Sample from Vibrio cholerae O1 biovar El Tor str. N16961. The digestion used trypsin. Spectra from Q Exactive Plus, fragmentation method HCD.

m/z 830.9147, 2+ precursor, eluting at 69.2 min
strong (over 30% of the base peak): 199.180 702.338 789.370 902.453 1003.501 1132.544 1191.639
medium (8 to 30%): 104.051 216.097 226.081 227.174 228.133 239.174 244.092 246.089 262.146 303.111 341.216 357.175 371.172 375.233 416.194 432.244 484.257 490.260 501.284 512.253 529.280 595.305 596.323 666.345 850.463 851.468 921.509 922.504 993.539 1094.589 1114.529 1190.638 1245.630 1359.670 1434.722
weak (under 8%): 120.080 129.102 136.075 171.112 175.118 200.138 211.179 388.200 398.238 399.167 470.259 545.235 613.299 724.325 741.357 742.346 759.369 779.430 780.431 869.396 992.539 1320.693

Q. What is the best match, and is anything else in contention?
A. LGMNLETISPDDLSR (confident)

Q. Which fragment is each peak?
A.
175.12,y1
375.23,y3
490.26,y4
702.34,y6
789.37,y7
902.45,y8
1003.50,y9
1132.54,y10
1245.63,y11
1359.67,y12
171.11,b2
416.19,b4
529.28,b5
759.37,b7
1114.53,y10-H2O
399.17,b4-NH3
512.25,b5-NH3
741.36,b7-H2O
742.35,b7-NH3
388.20,a4
501.28,a5
200.14,internal-NL-CO
228.13,internal-NL
246.09,internal-MN
303.11,internal-GMN
357.18,internal-NLE
104.05,imm. M

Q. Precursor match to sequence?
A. Against the calculated m/z of 830.9142, the error is +0.6 ppm.

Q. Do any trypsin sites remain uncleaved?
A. There are none.